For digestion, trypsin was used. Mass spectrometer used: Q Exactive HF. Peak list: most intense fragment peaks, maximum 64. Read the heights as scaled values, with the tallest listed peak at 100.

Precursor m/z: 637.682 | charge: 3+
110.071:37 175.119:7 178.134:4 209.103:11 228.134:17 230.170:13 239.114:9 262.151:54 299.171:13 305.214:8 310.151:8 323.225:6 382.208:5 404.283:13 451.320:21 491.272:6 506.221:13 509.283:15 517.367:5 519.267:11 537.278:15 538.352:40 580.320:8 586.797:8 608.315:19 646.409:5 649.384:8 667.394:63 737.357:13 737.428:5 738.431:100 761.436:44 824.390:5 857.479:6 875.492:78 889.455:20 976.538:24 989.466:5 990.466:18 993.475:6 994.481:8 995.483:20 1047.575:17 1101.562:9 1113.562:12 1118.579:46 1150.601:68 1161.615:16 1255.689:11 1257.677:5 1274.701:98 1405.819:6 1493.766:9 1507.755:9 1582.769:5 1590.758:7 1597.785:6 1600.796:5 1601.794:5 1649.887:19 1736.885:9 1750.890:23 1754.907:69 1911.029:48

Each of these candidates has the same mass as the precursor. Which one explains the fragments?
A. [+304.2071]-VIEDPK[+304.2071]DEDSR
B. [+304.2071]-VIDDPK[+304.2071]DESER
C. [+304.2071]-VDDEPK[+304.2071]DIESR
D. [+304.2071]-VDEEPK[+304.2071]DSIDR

Best fit: A

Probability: 99%
Peak identities:
- 175.119: y1
- 262.151: y2
- 506.221: y4
- 1150.601: y7
- 1507.755: y10
- 404.283: b1
- 517.367: b2
- 646.409: b3
- 761.436: b4
- 1405.819: b7
- 1649.887: b9
- 1911.029: p
- 305.214: tag ion